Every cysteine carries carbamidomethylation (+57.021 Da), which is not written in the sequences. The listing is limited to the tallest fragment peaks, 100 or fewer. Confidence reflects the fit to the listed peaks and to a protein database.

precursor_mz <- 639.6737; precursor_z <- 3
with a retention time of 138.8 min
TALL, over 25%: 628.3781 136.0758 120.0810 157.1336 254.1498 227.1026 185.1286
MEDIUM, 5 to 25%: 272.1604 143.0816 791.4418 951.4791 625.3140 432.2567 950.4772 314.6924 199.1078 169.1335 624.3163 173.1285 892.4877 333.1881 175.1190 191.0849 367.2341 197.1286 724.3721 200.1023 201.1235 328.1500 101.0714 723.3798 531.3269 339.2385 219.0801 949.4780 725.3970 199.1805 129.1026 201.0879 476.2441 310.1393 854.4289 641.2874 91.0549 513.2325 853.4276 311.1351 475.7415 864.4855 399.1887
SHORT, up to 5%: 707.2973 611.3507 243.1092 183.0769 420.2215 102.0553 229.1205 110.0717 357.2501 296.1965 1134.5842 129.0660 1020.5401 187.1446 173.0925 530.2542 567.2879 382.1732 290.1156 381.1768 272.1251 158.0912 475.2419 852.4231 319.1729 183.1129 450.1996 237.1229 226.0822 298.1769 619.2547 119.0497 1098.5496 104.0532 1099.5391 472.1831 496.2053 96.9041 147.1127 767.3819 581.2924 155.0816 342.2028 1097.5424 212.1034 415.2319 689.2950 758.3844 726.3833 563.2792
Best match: ALSIPETANQTYPVVGTR
Match probability: 99%
Elemental formula: C84H137N23O28 | Precursor error: -0.6 ppm | Bond coverage: 11 of 17 | Observed mass: 1915.999 Da
Explained peaks: 101.07 -> immonium Q, 102.06 -> immonium E, 136.08 -> immonium Y, 155.08 -> int. TA-H2O, 157.13 -> a2, 158.09 -> y1-NH3, 169.13 -> int. PV-CO, 173.09 -> int. TA, 173.13 -> int. LS-CO, 175.12 -> y1, 183.11 -> int. LS-H2O, 185.13 -> b2, 197.13 -> int. PV, 199.11 -> int. PE-CO, 201.12 -> int. LS, 227.10 -> int. PE, 243.11 -> int. NQ, 254.15 -> b3-H2O, 272.16 -> b3, 296.20 -> int. PVV, 298.18 -> int. SIP, 310.14 -> int. PET-H2O, 314.69 -> y6++, 328.15 -> int. PET, 333.19 -> y3, 367.23 -> b4-H2O, 399.19 -> int. PETA, 415.23 -> y4-NH3, 432.26 -> y4, 513.23 -> int. PETAN, 531.33 -> y5, 628.38 -> y6, 641.29 -> int. PETANQ, 791.44 -> y7, 892.49 -> y8, 1020.54 -> y9, 1134.58 -> y10

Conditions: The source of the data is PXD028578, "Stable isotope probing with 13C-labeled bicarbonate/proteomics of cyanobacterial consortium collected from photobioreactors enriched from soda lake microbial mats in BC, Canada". Sample details: organism: cyanobacterial consortium (Candidatus Phormidium alkaliphilum with heterotrophic bacteria); material: cell pellet; treatment: 13C-bicarbonate (2% 13C); setting: stirred photobioreactor, 16:8 h light:dark. The enzyme used for digestion was trypsin. Acquired on Q Exactive with HCD.